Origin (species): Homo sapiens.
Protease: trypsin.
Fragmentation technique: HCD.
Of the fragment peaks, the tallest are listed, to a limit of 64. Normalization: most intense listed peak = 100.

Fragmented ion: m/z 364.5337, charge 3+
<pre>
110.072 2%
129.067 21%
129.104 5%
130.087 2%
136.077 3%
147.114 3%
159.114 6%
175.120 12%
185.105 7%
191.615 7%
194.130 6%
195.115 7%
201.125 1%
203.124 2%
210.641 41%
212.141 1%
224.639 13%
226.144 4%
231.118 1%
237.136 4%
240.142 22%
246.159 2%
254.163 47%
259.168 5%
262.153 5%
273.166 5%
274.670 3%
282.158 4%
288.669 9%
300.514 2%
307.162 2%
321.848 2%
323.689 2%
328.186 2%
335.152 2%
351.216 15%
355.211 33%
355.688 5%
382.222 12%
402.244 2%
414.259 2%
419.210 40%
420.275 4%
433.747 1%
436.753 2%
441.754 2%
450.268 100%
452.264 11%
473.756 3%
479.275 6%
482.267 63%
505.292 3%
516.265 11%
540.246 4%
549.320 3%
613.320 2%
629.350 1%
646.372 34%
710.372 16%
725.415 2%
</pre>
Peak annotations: 175.120: y1, 419.210: y3, 516.265: y4, 613.320: y5, 307.162: y5^2, 710.372: y6, 355.688: y6^2, 482.267: y8^2, 321.848: y8^3, 129.067: b2, 382.222: b4, 191.615: b4^2, 479.275: b5, 240.142: b5^2, 288.669: b6^2, 355.211: y3-CH4SO, 452.264: y4-CH4SO, 549.320: y5-CH4SO, 646.372: y6-CH4SO, 323.689: y6-CH4SO^2, 450.268: y8-CH4SO^2, 473.756: y8-NH3^2, 328.186: b7-H2O^2, 351.216: int(PRP)
Top candidate: GAPRPPPPM(ox)R - 99%
Chemical formula: C47H78N16O12S
Mass error: +7.9 ppm
Matched intensity: 68%
Taxon: Homo sapiens
Order not fixed by the main ion series: G1-A2, P3-R4, P8-M9